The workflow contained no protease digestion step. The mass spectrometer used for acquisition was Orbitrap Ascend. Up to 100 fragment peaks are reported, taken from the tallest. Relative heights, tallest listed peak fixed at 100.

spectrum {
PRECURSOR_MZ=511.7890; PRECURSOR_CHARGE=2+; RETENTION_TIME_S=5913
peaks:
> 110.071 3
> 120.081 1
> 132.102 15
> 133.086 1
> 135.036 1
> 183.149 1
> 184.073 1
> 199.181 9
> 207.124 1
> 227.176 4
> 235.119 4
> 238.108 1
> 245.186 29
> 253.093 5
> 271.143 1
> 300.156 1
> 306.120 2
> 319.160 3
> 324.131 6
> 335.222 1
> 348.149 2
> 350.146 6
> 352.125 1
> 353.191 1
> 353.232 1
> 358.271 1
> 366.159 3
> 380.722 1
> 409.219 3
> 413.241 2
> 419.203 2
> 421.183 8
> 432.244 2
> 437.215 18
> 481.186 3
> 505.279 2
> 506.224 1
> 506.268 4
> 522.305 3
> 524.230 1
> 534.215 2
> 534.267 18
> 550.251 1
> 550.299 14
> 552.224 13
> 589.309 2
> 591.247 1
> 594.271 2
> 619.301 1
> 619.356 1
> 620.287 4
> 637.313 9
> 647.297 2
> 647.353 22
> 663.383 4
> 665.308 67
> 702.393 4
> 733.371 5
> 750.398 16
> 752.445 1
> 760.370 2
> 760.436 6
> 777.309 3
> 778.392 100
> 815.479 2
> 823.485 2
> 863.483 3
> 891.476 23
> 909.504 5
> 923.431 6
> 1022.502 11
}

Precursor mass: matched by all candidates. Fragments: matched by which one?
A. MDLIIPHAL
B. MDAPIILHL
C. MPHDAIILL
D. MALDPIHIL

C

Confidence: confident
Ion assignments: 778.392 b7; 665.308 b6; 245.186 y2; 891.476 b8; 647.353 PHDAII internal; 534.267 PHDAI internal; 437.215 HDAI internal; 750.398 a7; 132.102 y1; 552.224 b5; 637.313 a6; 421.183 PHDA internal; 350.146 PHD internal; 324.131 HDA internal; 253.093 HD internal; 235.119 PH internal; 227.176 y2-H2O; 481.186 b4; 863.483 a8; 110.071 immonium H; 366.159 b3; 348.149 b3-H2O; 647.297 b6-H2O; 534.215 b5-H2O; 413.241 DAII internal; 524.230 a5; 207.124 PH-CO internal; 358.271 y3; 300.156 DAI internal